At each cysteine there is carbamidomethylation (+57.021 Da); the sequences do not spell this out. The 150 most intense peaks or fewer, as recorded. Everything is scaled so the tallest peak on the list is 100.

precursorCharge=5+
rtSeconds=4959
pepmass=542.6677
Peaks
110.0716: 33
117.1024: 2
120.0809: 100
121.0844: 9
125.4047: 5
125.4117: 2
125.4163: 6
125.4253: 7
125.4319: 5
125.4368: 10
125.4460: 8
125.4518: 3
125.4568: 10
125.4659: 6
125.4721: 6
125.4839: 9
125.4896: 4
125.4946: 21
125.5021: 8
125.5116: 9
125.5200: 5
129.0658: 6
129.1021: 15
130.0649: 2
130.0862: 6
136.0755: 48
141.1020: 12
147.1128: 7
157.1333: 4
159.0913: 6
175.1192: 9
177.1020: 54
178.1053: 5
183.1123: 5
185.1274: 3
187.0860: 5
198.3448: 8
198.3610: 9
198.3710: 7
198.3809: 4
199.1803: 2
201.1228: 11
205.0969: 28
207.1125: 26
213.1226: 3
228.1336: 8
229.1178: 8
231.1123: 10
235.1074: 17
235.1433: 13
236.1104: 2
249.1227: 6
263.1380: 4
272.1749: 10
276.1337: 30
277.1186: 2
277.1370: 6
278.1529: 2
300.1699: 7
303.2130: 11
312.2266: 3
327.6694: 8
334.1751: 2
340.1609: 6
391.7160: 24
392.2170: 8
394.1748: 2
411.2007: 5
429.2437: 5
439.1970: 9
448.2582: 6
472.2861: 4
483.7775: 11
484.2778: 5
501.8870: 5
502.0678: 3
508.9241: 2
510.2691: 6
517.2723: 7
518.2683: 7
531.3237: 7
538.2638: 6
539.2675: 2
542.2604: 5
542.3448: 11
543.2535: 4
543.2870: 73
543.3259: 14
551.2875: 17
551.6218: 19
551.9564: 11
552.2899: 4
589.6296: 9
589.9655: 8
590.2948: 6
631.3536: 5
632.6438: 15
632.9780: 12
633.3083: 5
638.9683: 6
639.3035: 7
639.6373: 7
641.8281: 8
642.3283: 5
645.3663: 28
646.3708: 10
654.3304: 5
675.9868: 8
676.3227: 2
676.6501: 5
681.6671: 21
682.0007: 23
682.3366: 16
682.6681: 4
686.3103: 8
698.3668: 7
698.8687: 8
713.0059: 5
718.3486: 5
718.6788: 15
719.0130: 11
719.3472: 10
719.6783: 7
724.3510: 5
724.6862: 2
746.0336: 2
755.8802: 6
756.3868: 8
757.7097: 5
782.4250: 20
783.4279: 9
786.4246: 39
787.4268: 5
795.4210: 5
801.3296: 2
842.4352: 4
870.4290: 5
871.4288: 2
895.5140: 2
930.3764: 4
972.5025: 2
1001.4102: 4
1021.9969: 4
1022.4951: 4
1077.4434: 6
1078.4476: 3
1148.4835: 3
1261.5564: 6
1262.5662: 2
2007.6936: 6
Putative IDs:
#1 GFAYVQFEDVRDAEDALHNLDRK at M+1 (90%)
PTMs: none
Formula: C119H178N34O39
Bonds covered: 16 of 22
Taxon: Homo sapiens
Explained peaks: 110.0716 = immonium H, 120.0809 = immonium F, 121.0844 = immonium F 13C, 129.1021 = y1-18, 130.0862 = y1-17, 136.0755 = immonium Y, 147.1128 = y1, 157.1333 = AL-28 internal, 177.1020 = a2, 178.1053 = a2 13C, 185.1274 = AL internal, 187.0860 = b2-18, 201.1228 = LD-28 internal, 205.0969 = b2, 207.1125 = AY-28 internal, 228.1336 = VQ internal, 229.1178 = LD internal, 235.1074 = AY internal, 235.1433 = YV-28 internal, 236.1104 = AY internal 13C, 249.1227 = FE-28 internal, 263.1380 = YV internal, 276.1337 = b3, 277.1186 = FE internal, 277.1370 = b3 13C, 303.2130 = y2, 334.1751 = AYV internal, 391.7160 = y6^2+, 392.2170 = y6^2+ 13C, 411.2007 = a4, 439.1970 = b4, 448.2582 = y7^2+, 483.7775 = y8^2+, 484.2778 = y8^2+ 13C, 510.2691 = a5, 518.2683 = y13^3+, 531.3237 = y4, 538.2638 = b5, 539.2675 = b5 13C, 551.2875 = y14^3+, 551.6218 = y14^3+ 13C, 551.9564 = y14^3+ 13C2, 552.2899 = y14^3+ 13C3, 589.6296 = y15^3+, 589.9655 = y15^3+ 13C, 590.2948 = y15^3+ 13C2, 632.6438 = y16^3+, 632.9780 = y16^3+ 13C, 633.3083 = y16^3+ 13C2, 645.3663 = y5, 646.3708 = y5 13C, 681.6671 = y17^3+, 682.0007 = y17^3+ 13C, 682.3366 = y17^3+ 13C2, 682.6681 = y17^3+ 13C3, 724.3510 = y18^3+, 724.6862 = y18^3+ 13C, 782.4250 = y6, 783.4279 = y6 13C, 895.5140 = y7, 1021.9969 = y17^2+, 1022.4951 = y17^2+ 13C

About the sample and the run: The sample was prepared from Homo sapiens. Recorded for this sample: material: Burkitt lymphoma cells; extract: whole proteome; method: Q Exactive LC-MS/MS. Digestion of the proteins employed trypsin. Peptide fragmentation: HCD.